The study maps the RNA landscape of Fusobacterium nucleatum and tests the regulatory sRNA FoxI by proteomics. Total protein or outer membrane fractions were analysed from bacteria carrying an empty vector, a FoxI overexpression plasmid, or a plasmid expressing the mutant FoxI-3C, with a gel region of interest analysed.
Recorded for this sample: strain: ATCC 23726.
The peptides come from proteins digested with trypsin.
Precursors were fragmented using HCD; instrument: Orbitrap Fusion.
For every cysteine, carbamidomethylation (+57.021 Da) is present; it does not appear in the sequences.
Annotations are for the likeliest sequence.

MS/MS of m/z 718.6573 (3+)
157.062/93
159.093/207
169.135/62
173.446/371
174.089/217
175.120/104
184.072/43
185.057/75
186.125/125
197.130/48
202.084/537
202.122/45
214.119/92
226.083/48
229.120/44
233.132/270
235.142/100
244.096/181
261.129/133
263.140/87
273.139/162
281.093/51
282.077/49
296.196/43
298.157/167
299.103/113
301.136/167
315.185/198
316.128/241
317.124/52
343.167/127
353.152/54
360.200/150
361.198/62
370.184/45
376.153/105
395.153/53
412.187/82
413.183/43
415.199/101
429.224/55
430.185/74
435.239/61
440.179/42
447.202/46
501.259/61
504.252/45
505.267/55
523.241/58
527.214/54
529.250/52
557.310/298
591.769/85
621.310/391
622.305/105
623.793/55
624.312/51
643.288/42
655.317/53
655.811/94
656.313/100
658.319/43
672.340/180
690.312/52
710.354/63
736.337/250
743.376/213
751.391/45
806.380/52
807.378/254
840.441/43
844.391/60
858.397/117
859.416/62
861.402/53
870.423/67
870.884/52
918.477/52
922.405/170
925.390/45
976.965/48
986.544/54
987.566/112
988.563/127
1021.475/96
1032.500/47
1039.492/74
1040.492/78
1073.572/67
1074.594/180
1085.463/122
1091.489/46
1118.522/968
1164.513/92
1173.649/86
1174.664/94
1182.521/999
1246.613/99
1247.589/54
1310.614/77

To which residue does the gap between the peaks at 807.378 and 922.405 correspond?
Delta = 115.027; match: aspartate (D) (residue mass 115.027).

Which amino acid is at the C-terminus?
R = arginine.

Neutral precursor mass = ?
A neutral mass of 2152.950 Da follows from (m/z − 1.00728) × 3.

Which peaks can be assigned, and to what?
{"imm(W)": 159.093, "a_2": 174.089, "y_1": 175.120, "b_2-H2O": 184.072, "b_2-NH3": 185.057, "b_2": 202.084, "internal-AN(deam)G": 244.096, "b_3-NH3": 299.103, "b_3": 316.128, "internal-NVE": 343.167, "internal-PYD": 376.153, "b_4": 415.199, "y_3": 435.239, "internal-KPYD": 504.252, "b_5-NH3": 527.214, "y_5-CH4SO": 557.310, "y_10 2+": 591.769, "y_5": 621.310, "y_11 2+": 655.811, "y_11 2+ iso1": 656.313, "y_6-CH4SO": 672.340, "y_6": 736.337, "y_7-CH4SO": 743.376, "y_7": 807.378, "y_8-CH4SO": 858.397, "y_14-H2O 2+": 861.402, "y_8": 922.405, "b_16-NH3 2+": 925.390, "y_16 2+": 976.965, "y_9": 1085.463, "y_10-CH4SO": 1118.522, "y_10-H2O": 1164.513, "y_10": 1182.521, "y_11-CH4SO": 1246.613, "y_11": 1310.614}

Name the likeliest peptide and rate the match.
  NSNVENWKPYDAN(deam)GEM(ox)IR: 0.99

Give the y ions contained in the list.
y1, y3, y5, y6, y7, y8, y9, y10, y11 and y16.

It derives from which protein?
Glutathione hydrolase proenzyme (ggt, D5REI2), residues 30 to 47.